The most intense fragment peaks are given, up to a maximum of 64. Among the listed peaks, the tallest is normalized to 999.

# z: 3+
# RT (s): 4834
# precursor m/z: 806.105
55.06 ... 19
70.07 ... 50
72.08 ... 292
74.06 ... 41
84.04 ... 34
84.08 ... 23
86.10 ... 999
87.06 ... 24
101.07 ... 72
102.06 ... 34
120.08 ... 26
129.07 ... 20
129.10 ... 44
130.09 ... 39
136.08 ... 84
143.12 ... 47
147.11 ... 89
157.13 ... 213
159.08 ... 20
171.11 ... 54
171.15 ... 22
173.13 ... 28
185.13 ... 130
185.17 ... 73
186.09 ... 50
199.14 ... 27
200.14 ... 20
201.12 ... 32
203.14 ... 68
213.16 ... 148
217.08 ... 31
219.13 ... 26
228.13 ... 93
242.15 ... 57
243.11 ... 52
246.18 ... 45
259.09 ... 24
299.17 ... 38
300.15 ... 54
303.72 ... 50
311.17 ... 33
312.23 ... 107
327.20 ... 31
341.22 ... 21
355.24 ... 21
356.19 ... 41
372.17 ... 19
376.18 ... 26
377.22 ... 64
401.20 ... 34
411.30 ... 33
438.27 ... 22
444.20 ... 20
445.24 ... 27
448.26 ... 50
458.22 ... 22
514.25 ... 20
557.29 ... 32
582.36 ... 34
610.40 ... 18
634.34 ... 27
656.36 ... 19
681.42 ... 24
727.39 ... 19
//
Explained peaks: y1 at 147.11, y1^2+ at 74.06, y2 at 246.18, y3 at 377.22, y4 at 448.26, y5 at 634.34, b2 at 185.13, b3 at 300.15, b4 at 401.20, b5 at 458.22, b6 at 557.29, b7 at 656.36, b8 at 727.39, y1-H2O at 129.10, y1-NH3 at 130.09, a2 at 157.13, internal-VA-CO at 143.12, internal-TG at 159.08, internal-VA at 171.11, internal-VV-CO at 171.15, internal-TV-CO at 173.13, internal-VV at 199.14, internal-TV at 201.12, internal-DT at 217.08, internal-IQ at 242.15, internal-GVVA at 327.20, internal-VALA at 355.24, imm V at 72.08, imm Q-NH3 at 84.04, imm K-NH3 at 84.08, imm L/I at 86.10, imm N at 87.06, imm Q at 101.07
Shortlist:
  ALDTGVVALATVAASNSIQWAMVK	very high
Elemental formula: C107H178N28O33S; Calculated monoisotopic mass: 2415.2832 Da; Intensity explained: 67%; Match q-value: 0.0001; Protein's organism: Fructobacillus tropaeoli; Precursor neutral mass: 2415.293 Da

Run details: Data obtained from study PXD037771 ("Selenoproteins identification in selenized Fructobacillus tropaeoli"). Sample species: Fructobacillus tropaeoli. Sample conditions: strain: CRL 2034; material: cell-free extract; medium: MRSf; time: 24 h growth; extract: size-exclusion chromatography selenium peak fraction, trypsin digest. For digestion, trypsin was used. For these measurements the instrument was Q Exactive HF and fragmentation was done by HCD.